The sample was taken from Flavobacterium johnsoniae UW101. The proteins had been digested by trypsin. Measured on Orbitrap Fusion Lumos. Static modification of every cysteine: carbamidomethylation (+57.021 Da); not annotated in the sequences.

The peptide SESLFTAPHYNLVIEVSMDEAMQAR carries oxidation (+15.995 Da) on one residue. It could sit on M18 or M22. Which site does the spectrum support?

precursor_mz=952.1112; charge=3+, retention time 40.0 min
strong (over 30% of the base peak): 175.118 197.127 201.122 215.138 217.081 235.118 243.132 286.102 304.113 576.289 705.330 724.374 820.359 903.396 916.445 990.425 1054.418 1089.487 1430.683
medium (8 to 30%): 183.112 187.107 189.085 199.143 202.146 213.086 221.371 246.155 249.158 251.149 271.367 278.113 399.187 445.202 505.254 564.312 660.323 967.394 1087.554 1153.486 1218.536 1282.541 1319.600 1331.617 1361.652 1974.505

The ion evidence from y5 at 576.289, y6 at 705.330 and y7 at 820.359 matches a modified M18 and not a modification on M22. The modified site is M18, giving SESLFTAPHYNLVIEVSM(ox)DEAMQAR.

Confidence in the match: 99%
Peaks accounted for:
ion	m/z
y1	175.118
y2	246.155
y4	505.254
y5	576.289
y6	705.330
y7	820.359
y8	967.394
y9	1054.418
y10	1153.486
y11	1282.541
b2	217.081
b3	304.113
y8-CH4SO	903.396
y9-CH4SO	990.425
y10-CH4SO	1089.487
y11-CH4SO	1218.536
y13-CH4SO	1430.683
b3-H2O	286.102
b4-H2O	399.187
b24-H2O^2	1331.617
a2	189.085
SL-H2O internal	183.112
VS internal	187.107
SL internal	201.122
IE-CO internal	215.138
PH internal	235.118
IE internal	243.132
YN internal	278.113
PHYNLV internal	724.374